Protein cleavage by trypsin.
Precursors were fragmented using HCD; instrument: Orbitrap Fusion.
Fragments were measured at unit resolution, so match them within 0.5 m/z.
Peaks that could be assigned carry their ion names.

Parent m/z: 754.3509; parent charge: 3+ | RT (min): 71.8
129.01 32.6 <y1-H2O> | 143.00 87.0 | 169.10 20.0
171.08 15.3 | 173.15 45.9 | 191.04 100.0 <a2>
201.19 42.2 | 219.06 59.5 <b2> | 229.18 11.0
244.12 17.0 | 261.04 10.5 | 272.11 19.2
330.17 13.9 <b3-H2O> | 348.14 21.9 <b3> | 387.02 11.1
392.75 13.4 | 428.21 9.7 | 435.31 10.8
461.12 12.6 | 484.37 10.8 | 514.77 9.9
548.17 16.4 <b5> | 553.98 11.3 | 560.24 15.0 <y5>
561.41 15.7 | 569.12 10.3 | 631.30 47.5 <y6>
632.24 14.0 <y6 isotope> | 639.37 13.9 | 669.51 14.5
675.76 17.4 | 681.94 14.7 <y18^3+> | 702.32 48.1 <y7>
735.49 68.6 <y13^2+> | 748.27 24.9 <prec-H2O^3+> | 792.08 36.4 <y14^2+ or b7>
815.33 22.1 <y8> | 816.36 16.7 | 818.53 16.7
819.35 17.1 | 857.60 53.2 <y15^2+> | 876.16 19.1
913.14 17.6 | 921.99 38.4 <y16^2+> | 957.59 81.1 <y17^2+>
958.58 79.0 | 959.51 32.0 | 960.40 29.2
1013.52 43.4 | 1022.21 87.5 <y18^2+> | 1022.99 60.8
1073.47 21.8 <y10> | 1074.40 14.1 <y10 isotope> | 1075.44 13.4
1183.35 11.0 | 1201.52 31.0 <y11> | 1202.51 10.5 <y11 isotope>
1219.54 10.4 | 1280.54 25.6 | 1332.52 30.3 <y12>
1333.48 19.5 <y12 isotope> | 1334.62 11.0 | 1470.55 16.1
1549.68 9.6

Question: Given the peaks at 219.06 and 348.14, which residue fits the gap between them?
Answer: That is a gap of 129.08, so it matches glutamate (E) (residue mass 129.04).

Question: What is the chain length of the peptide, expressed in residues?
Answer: Length: 20 residues.

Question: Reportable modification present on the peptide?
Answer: Modifications to report: none.

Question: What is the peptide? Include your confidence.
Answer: SMEAEMIHMQEELAAAERGK - 0.99

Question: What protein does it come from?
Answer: Myosin-9 (myh9.L, O93522), residues 1677 to 1696 (shared; other genes: 1).

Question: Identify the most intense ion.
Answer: You are looking at a2 at m/z 191.04, which corresponds to the first 2 residues (SM), charge 1+, minus CO.

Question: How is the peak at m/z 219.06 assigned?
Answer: Ion b2 is the peak at m/z 219.06: the first 2 residues (SM), charge 1+.

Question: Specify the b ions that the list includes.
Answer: b2, b3 and b5.